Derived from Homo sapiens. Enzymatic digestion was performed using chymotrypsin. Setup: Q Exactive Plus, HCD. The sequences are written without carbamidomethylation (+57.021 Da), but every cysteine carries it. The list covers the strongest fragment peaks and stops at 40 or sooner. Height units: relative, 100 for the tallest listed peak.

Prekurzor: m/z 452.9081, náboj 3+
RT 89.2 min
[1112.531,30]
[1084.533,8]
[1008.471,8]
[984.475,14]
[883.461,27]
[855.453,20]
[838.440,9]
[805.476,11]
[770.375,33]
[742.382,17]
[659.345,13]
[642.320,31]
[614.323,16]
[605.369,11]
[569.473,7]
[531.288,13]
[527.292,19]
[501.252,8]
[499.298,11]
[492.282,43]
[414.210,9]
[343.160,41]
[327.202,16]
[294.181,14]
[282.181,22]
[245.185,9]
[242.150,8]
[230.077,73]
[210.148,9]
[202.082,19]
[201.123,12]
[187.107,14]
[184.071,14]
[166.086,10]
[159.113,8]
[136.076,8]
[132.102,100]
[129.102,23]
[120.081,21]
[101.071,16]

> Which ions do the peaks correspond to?
101.071 → immonium Q
132.102 → y1
202.082 → a2
230.077 → b2
245.185 → y2
343.160 → b3
414.210 → internal-REQ
527.292 → internal-LREQ
984.475 → b8
1084.533 → a9
1112.531 → b9

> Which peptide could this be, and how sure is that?
NDLQDLREQIL (prob. 99%)

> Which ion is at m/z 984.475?
The peak at m/z 984.475 is the ion b8, which here means the first 8 residues (NDLQDLRE), charge 1+.

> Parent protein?
Ras-related protein Rap-1A (RAP1A, P62834), residues 91 to 101; number of other genes with the same peptide: 2.

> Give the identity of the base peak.
The ion y1 accounts for m/z 132.102: the last residue (L), charge 1+.

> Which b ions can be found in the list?
b2, b3, b8 and b9.